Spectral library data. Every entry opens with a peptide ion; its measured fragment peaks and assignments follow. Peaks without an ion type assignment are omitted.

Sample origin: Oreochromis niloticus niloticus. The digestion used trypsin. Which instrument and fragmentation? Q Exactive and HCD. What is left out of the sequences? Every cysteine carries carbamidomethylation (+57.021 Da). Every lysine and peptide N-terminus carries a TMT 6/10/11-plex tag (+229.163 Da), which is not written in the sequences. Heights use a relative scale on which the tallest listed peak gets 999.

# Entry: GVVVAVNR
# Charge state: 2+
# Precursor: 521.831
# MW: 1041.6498
112.0871 ... 158 "imm R-NH3"
158.0923 ... 176 "y(1)-NH3"
175.1189 ... 762 "y(1)"
230.1699 ... 999 "whole tag"
272.1350 ... 204 "y(2)-NH3"
287.1917 ... 129 "b(1)"
358.2648 ... 134 "a(2)"
386.2596 ... 263 "b(2)"
457.3336 ... 52 "a(3)"
485.3285 ... 339 "b(3)"
513.3193 ... 123 "precursor-NH3^2"
558.3372 ... 62 "y(5)"
584.3970 ... 356 "b(4)"
655.4342 ... 462 "b(5)"
657.4026 ... 93 "y(6)"
754.5018 ... 108 "b(6)"
756.4719 ... 50 "y(7)"
Estimated probability: 99%

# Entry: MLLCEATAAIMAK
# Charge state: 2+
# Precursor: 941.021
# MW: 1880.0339
133.0430 ... 48 "imm C(cam)"
230.1698 ... 999 "whole tag"
333.2152 ... 181 "a(1)"
361.2102 ... 423 "b(1)"
376.2754 ... 436 "y(1)"
446.3000 ... 87 "a(2)"
447.3127 ... 188 "y(2)"
474.2942 ... 348 "b(2)"
578.3532 ... 254 "y(3)"
587.3789 ... 227 "b(3)"
691.4357 ... 104 "y(4)"
747.4109 ... 76 "b(4)"
762.4743 ... 102 "y(5)"
833.5146 ... 81 "y(6)"
876.4519 ... 145 "b(5)"
934.5562 ... 72 "y(7)"
947.4860 ... 103 "b(6)"
1005.5974 ... 87 "y(8)"
1048.5347 ... 92 "b(7)"
1101.5554 ... 61 "b(8)-H2O"
1119.5691 ... 73 "b(8)"
1190.6061 ... 116 "b(9)"
1294.6658 ... 69 "y(10)"
1303.6946 ... 69 "b(10)"
1407.7528 ... 52 "y(11)"
1520.8341 ... 49 "y(12)"
Estimated probability: 99%

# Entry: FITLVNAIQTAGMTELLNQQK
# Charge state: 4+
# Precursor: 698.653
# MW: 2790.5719
101.0713 ... 257 "imm Q"
104.0531 ... 200 "imm M"
120.0808 ... 684 "imm F"
212.1027 ... 168 "int(QT-H2O)"
214.1182 ... 182 "int(VN)"
230.1131 ... 206 "int(QT)"
230.1699 ... 580 "whole tag"
376.2754 ... 999 "y(1)"
487.3080 ... 145 "y(2)-NH3"
490.3226 ... 143 "b(2)"
504.3341 ... 581 "y(2)"
591.3703 ... 284 "b(3)"
632.3917 ... 235 "y(3)"
704.4544 ... 801 "b(4)"
729.4072 ... 149 "y(4)-NH3"
746.4357 ... 393 "y(4)"
803.5227 ... 460 "b(5)"
859.5190 ... 216 "y(5)"
917.5645 ... 244 "b(6)"
988.6026 ... 360 "b(7)"
1101.6879 ... 152 "b(8)"
Estimated probability: 99%

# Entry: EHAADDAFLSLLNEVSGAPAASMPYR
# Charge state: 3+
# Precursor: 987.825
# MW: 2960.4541
110.0714 ... 204 "imm H"
120.0808 ... 322 "imm F"
136.0757 ... 70 "imm Y"
169.0971 ... 65 "int(AP)"
175.1188 ... 159 "y(1)"
201.1232 ... 82 "int(LS)"
228.1341 ... 65 "int(LN)"
230.1699 ... 290 "whole tag"
244.0925 ... 99 "int(NE)"
418.2080 ... 123 "y(3)-NH3"
434.7033 ... 470 "b(6)^2"
435.2351 ... 146 "y(3)"
470.2219 ... 999 "b(7)^2"
496.2719 ... 88 "b(2)"
543.7557 ... 416 "b(8)^2"
567.3107 ... 64 "b(3)"
600.2988 ... 115 "b(9)^2"
634.8088 ... 541 "b(10)-H2O^2"
643.8143 ... 138 "b(10)^2"
691.3506 ... 98 "b(11)-H2O^2"
753.3740 ... 82 "b(5)"
868.3997 ... 145 "b(6)"
878.4414 ... 78 "b(14)^2"
892.4343 ... 386 "y(8)"
939.4360 ... 197 "b(7)"
1020.4924 ... 194 "y(10)"
1086.5044 ... 178 "b(8)"
1107.5234 ... 334 "y(11)"
1199.5874 ... 77 "b(9)"
1206.5914 ... 150 "y(12)"
1268.6068 ... 68 "b(10)-H2O"
1449.6801 ... 106 "y(14)"
Estimated probability: 99%